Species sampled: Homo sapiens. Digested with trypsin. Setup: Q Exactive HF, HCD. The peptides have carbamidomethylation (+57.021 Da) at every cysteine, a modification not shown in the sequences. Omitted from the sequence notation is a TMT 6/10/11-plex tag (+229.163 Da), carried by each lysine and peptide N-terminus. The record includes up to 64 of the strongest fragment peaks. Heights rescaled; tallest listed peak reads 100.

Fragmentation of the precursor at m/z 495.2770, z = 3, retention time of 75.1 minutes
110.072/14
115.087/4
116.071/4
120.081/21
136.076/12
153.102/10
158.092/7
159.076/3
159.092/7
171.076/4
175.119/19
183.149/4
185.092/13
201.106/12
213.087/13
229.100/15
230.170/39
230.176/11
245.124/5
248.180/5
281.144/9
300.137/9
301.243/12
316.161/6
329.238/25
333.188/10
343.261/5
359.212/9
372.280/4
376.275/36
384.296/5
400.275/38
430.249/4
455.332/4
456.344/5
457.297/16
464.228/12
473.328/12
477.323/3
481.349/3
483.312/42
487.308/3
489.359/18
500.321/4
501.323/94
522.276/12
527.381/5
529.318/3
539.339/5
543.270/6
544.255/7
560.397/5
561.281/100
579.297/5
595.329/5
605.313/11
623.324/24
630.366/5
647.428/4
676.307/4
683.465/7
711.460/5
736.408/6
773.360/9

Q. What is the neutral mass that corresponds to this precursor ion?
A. 1482.809 Da, the result of (m/z minus 1.00728) times 3.

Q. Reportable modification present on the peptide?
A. No, there is none to report.

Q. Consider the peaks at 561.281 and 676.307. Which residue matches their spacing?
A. Observed difference: 115.026. Matching residue: aspartate (D). Residue mass: 115.027.

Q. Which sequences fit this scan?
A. {"VATPLPDPMASR": "near certain, 99%"}

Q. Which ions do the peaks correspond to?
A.
  158.09 y1-NH3
  159.08 AS internal
  175.12 y1
  185.09 PD-CO internal
  201.11 PM-CO internal
  213.09 PD internal
  229.10 PM internal
  230.17 whole tag
  245.12 y2-NH3
  281.14 y5++
  300.14 PMA internal
  301.24 a1
  316.16 y3-NH3
  329.24 b1
  333.19 y3
  372.28 a2
  400.28 b2
  464.23 y4
  473.33 a3
  483.31 b3-H2O
  501.32 b3
  543.27 y5-H2O
  544.26 y5-NH3
  561.28 y5
  676.31 y6
  683.47 a5
  711.46 b5
  773.36 y7

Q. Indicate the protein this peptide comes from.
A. Desmoglein-2 (DSG2, Q14126), residues 920 to 931.

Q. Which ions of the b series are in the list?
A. b1, b2, b3 and b5.

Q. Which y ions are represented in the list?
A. y1, y3, y4, y5, y6 and y7.

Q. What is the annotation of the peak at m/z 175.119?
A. m/z 175.119: y1, the last residue (R), charge 1+.